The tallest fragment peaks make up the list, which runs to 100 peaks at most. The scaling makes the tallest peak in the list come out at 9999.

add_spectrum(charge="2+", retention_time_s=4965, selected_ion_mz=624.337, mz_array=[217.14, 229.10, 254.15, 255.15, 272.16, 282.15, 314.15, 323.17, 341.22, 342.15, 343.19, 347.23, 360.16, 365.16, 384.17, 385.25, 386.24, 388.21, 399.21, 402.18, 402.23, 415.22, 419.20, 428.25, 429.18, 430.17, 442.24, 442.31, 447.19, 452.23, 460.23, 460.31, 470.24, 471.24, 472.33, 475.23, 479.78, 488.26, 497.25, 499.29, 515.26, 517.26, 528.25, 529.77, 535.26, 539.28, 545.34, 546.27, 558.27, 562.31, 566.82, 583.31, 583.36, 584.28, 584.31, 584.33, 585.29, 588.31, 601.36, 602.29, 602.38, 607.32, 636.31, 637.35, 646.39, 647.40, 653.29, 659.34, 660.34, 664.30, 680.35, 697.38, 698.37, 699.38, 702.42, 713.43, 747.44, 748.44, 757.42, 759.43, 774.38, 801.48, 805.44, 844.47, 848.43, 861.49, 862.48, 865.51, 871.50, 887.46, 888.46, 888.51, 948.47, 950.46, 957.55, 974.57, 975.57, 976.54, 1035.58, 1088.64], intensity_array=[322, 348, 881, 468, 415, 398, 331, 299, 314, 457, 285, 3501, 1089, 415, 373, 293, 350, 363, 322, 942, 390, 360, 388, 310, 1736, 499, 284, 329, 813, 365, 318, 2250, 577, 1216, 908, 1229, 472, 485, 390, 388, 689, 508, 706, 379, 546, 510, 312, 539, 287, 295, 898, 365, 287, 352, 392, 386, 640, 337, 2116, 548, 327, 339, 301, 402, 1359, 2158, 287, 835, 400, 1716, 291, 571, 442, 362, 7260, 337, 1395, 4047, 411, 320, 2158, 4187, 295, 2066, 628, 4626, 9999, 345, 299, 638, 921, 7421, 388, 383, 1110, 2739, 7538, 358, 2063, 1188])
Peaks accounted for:
y4: 472.33
y5 +E: 601.36
y6 +T: 702.42
y7 +V: 801.48
y8 +S: 888.51
y9 +F: 1035.58
y10 2+ +P: 566.82
b3 +DPF: 360.16
b4 +S: 447.19
b5 +V: 546.27
y5-H2O: 583.36
y8-NH3: 871.50
b3-H2O: 342.15
b4-H2O: 429.18
b5-H2O: 528.25
int TEAL: 415.22
Match: DPFSVTEALIR
Estimated confidence: confident, 99%
Formula: C56H90N14O18
Theoretical neutral mass: 1246.6558 Da
Share of listed intensity explained: 28%
Cleavages seen: 7 of 10
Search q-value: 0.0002
Protein: Glutamine synthetase (GLUL, P15104)
Taxon: Homo sapiens
Observed mass: 1246.659 Da
Cleavage: one end was not made by the enzyme
Order not fixed by the main ion series: A8-R11

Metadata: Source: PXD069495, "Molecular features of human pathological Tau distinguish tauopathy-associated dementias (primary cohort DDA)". organism=Homo sapiens. Sample conditions: material: cerebral cortex; clinical group: Alzheimer disease; extract: sarkosyl-insoluble fraction. The digest was prepared with trypsin. Analysis was carried out on timsTOF Pro.